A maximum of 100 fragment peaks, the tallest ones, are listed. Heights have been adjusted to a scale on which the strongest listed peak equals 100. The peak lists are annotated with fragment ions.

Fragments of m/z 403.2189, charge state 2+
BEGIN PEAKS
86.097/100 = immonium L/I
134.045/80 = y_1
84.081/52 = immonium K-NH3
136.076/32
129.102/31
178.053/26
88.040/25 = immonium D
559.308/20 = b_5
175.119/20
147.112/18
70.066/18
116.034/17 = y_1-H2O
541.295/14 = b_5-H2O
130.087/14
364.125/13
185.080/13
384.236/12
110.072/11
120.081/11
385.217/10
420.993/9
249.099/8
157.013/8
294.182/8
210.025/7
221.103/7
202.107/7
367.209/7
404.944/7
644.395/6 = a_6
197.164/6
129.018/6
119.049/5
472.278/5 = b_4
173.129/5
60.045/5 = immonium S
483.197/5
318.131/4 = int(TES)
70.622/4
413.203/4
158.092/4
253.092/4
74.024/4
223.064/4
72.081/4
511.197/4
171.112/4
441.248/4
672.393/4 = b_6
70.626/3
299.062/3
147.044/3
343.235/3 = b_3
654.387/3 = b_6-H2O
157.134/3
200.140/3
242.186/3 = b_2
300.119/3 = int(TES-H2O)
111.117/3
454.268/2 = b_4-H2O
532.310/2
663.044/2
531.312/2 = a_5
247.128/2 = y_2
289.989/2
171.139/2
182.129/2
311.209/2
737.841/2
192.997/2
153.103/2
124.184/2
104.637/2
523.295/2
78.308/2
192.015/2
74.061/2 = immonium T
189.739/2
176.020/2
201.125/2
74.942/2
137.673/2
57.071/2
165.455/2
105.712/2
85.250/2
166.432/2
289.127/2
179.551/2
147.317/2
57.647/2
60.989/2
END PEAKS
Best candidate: KLTESLD
Assignment confidence: probable, 95%
Other possibilities: none in contention
Modified residues: none
Theoretical neutral mass: 804.4229 Da
Precursor error: +0.4 ppm
Matched intensity: 45%
Bonds covered: 5 of 6
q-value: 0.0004
Source protein: Glycerol-3-phosphate dehydrogenase (SAMN05444388_10950, A0A1M5RXL9)
Species: Flavobacterium johnsoniae
Observed mass: 804.423 Da
Order not shown by the fragments: K1-L2

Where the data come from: Sample from Flavobacterium johnsoniae. Recorded for this sample: strain: CJ1827 (streptomycin-resistant derivative of ATCC 17061); material: cell lysate; medium: Casitone Yeast Extract (CYE); extract: anti-GFP co-immunoprecipitation after DSSO cross-linking. Cleavage enzyme: trypsin. Mass spectrometer used: Q Exactive Plus. Multiply charged fragments may be listed at their singly charged m/z, since the data were charge-deconvoluted.